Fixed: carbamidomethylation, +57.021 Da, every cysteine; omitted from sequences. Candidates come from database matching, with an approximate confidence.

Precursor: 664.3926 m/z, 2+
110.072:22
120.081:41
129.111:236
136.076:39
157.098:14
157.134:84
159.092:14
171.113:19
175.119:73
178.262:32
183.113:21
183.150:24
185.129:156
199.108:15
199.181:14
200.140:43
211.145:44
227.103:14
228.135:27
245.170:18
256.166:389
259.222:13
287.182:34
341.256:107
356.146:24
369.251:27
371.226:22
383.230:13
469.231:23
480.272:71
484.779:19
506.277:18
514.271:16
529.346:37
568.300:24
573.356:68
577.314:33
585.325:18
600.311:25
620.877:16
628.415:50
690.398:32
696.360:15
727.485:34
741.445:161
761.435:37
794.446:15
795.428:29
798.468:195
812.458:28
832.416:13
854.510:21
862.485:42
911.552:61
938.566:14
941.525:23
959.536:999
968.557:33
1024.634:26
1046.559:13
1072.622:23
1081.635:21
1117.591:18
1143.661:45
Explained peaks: 175.119 -> y1 +R; 506.277 -> y4 +MLS; 577.314 -> y5 +A; 690.398 -> y6 +L; 761.435 -> y7 +A; 862.485 -> y8 +T; 959.536 -> y9 +P; 480.272 -> y9++; 1072.622 -> y10 +I; 1143.661 -> y11 +A; 185.129 -> b2 +LA; 256.166 -> b3 +A; 369.251 -> b4 +I; 941.525 -> y9-H2O; 157.134 -> a2; 341.256 -> a4; 171.113 -> internal-PT-CO; 183.150 -> internal-IP-CO; 199.108 -> internal-PT; 211.145 -> internal-IP; 383.230 -> internal-AIPT
What it could be:
#1 LAAIPTALAMLSR (99%)
Calculated monoisotopic mass: 1326.7693 Da; Share of listed intensity explained: 58%; Bonds covered: 9 of 12; Protein's organism: Rhizobium etli; Residues the ladder does not order: L1-A2, M10-S12

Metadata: Sample species: Rhizobium etli CFN 42. The sample: strain: CFN42; material: free-living cells; setting: free-living culture; time: 6 h growth; medium: minimal medium with ammonium chloride and succinate. The proteins had been digested by trypsin. The measurements used LTQ as the mass spectrometer and HCD for fragmentation.